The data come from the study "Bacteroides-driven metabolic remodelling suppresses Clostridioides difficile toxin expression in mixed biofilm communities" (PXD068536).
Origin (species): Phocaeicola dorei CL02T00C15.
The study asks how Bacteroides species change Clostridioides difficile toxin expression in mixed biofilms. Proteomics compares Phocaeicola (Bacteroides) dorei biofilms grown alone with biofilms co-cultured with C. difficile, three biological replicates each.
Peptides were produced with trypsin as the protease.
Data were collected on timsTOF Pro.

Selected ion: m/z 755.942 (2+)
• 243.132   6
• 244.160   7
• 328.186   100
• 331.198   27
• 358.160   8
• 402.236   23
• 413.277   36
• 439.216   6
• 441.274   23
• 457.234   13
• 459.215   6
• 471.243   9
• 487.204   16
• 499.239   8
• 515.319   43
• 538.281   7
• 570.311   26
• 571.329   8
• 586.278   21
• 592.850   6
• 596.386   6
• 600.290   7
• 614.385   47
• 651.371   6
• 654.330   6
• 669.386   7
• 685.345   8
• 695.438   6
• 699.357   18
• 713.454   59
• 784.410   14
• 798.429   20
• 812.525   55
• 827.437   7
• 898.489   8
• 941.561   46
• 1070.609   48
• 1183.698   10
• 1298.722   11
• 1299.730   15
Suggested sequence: VIDIEEVVVIASPK - very strong
Bonds covered: 10 of 13 | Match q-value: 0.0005 | Observed mass: 1509.869 Da | Order taken from the database: V1-I2, S12-K14
Peaks accounted for: internal IE = 243.132 | b3 = 328.186 | y3 = 331.198 | internal DIE = 358.160 | y4 = 402.236 | a4 = 413.277 | b4 = 441.274 | internal IDIE = 471.243 | internal DIEE = 487.204 | y5 = 515.319 | b5 = 570.311 | y6 = 614.385 | y7-H2O = 695.438 | b6 = 699.357 | y7 = 713.454 | b7 = 798.429 | y8 = 812.525 | y9 = 941.561 | y10 = 1070.609 | y11 = 1183.698 | y12 = 1298.722 | y12 13C = 1299.730